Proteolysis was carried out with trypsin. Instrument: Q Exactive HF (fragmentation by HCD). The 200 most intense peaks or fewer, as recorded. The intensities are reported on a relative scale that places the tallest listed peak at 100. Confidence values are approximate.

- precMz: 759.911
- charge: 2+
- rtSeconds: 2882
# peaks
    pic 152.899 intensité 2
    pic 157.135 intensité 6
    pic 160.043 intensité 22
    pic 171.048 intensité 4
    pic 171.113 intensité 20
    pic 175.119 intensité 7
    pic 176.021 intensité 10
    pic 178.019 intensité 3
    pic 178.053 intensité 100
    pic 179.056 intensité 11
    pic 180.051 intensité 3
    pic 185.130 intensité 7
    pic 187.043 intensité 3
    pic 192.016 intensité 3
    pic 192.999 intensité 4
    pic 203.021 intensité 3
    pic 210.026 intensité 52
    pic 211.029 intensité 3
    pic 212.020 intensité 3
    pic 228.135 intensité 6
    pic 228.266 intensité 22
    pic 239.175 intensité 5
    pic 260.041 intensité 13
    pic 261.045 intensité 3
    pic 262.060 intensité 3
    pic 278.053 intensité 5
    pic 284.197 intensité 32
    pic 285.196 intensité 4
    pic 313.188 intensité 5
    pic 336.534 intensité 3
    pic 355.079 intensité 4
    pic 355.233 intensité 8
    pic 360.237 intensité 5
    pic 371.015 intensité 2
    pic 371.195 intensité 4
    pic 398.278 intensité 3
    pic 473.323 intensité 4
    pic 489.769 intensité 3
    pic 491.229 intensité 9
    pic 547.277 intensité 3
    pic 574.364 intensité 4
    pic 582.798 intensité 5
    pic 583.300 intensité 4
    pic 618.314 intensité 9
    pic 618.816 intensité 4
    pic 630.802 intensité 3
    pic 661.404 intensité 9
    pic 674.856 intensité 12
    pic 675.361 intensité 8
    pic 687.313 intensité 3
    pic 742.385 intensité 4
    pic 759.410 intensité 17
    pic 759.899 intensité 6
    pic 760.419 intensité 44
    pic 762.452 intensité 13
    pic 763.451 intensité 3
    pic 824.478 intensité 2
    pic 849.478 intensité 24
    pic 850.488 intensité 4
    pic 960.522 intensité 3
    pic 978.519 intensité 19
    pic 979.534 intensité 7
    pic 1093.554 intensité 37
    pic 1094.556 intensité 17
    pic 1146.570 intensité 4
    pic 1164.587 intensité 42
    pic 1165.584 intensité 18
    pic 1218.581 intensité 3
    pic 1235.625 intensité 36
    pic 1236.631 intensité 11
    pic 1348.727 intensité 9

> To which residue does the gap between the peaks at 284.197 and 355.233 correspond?
A difference of 71.036 is observed; it matches alanine (A), residue mass 71.037.

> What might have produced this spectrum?
GILAADESTSTIGKR
Probability: 99%

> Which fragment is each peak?
175.119: y1
360.237: y3
473.323: y4
574.364: y5
661.404: y6
762.452: y7
849.478: y8
978.519: y9
489.769: y9^2
1093.554: y10
547.277: y10^2
1164.587: y11
582.798: y11^2
1235.625: y12
618.314: y12^2
1348.727: y13
674.856: y13^2
171.113: b2
284.197: b3
355.233: b4
960.522: y9-18
1146.570: y11-18
1218.581: y12-17
157.135: internal-LA-28
185.130: internal-LA
371.195: internal-LAAD
583.300: y11^2 isotope
618.816: y12^2 isotope
675.361: y13^2 isotope
763.451: y7 isotope
850.488: y8 isotope
1094.556: y10 isotope
1165.584: y11 isotope
1236.631: y12 isotope

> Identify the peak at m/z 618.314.
The ion observed at m/z 618.314 is y12^2. It represents the last 12 residues (AADESTSTIGKR), charge 2+.